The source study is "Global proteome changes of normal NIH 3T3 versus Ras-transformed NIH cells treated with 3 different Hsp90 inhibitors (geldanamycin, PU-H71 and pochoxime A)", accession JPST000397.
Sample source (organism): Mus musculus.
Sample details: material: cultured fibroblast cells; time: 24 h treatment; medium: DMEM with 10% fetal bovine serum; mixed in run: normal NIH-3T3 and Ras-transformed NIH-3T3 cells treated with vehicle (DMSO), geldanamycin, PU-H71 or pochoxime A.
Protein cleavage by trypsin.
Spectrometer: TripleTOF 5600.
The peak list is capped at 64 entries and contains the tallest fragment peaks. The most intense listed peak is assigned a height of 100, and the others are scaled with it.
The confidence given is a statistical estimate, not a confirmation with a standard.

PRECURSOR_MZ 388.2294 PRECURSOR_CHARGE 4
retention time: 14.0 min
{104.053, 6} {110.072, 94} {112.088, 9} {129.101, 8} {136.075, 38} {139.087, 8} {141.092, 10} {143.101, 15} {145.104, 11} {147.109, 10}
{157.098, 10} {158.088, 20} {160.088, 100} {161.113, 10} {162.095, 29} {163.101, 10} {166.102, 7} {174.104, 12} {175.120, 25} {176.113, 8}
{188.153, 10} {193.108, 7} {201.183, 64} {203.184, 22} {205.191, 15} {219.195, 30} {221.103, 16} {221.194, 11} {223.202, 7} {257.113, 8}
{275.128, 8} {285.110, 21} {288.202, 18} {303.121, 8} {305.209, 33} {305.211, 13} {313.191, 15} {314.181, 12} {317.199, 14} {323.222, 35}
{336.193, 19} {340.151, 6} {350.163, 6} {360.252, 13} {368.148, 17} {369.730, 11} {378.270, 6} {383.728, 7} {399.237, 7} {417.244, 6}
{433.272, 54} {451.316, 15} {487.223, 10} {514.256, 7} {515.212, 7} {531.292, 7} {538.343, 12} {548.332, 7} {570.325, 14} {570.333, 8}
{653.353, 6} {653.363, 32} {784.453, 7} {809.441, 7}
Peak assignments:
ion	m/z
y1	451.316
y2	538.343
y4²⁺	383.728
b1	433.272
b2	570.333
b3²⁺	336.193
b4	784.453
b3-H2O	653.363
immonium M	104.053
immonium H	110.072
intact tag	305.211
Match: (+304.21)-QHTIMPSK(+304.21)
Posterior probability: 99%
Modified residues: an iTRAQ 8-plex tag on the N-terminus and an iTRAQ 8-plex tag on K8
Molecular formula: C54[13C]14H116N18[15N]2O18S
Calculated mass: 1548.8908 Da
Explained intensity: 24%
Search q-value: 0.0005
Stretches of unproven order: M5-P6